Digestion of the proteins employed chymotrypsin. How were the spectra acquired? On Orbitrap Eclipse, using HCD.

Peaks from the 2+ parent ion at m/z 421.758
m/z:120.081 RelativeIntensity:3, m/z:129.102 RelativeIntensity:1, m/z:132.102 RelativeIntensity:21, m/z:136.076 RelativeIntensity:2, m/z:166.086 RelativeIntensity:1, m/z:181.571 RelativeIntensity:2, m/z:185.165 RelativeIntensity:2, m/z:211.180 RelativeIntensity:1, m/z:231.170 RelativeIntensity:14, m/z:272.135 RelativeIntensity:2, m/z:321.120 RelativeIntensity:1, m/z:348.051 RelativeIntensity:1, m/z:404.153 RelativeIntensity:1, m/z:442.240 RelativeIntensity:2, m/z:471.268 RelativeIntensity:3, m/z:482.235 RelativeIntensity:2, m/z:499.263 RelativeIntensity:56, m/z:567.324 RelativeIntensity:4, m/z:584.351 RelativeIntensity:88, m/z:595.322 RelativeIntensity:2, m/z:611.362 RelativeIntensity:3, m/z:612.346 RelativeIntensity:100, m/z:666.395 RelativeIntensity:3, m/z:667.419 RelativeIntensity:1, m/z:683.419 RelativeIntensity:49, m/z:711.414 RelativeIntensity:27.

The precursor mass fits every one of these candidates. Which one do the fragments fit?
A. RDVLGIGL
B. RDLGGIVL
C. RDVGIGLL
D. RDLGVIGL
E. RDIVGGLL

Candidate B, RDLGGIVL.

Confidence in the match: good
Ions assigned: 132.102 (y(1) +L), 231.170 (y(2) +V), 272.135 (b(2) +RD), 442.240 (b(4) +LG), 499.263 (b(5) +G), 612.346 (b(6) +I), 711.414 (b(7) +V), 482.235 (b(5)-NH3), 595.322 (b(6)-NH3), 471.268 (a(5)), 584.351 (a(6)), 683.419 (a(7))